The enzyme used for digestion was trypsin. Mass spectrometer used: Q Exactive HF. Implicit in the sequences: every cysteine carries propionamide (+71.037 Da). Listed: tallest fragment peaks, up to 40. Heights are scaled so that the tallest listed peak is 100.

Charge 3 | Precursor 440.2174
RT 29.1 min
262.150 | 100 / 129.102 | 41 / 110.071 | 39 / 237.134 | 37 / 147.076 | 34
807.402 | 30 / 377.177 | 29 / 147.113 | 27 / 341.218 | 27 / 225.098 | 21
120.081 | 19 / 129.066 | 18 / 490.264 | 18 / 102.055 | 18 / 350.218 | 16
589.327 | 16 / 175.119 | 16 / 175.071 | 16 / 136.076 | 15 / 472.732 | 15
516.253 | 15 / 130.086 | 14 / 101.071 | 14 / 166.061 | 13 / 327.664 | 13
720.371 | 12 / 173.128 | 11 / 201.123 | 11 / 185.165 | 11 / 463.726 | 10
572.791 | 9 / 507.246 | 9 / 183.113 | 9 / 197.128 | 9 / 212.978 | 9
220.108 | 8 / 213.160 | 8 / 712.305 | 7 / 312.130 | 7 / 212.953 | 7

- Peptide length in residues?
  12 residues long.

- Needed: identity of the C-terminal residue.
  R = arginine.

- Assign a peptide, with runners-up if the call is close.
  SSLSHSMVIDSR
ID confidence: near certain, 99%

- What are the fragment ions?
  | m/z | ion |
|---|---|
| 110.071 | imm H |
| 147.076 | a2 |
| 173.128 | internal SL-28 |
| 175.071 | b2 |
| 175.119 | y1 |
| 183.113 | internal SL-18 |
| 185.165 | internal VI-28 |
| 201.123 | internal SL |
| 213.160 | internal VI |
| 225.098 | internal SH |
| 262.150 | y2 |
| 312.130 | internal SHS |
| 377.177 | y3 |
| 463.726 | y8-18^2 |
| 472.732 | y8^2 |
| 490.264 | y4 |
| 507.246 | y9-18^2 |
| 516.253 | y9^2 |
| 572.791 | y10^2 |
| 589.327 | y5 |
| 712.305 | b7-18 |
| 720.371 | y6 |
| 807.402 | y7 |

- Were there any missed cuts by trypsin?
  No.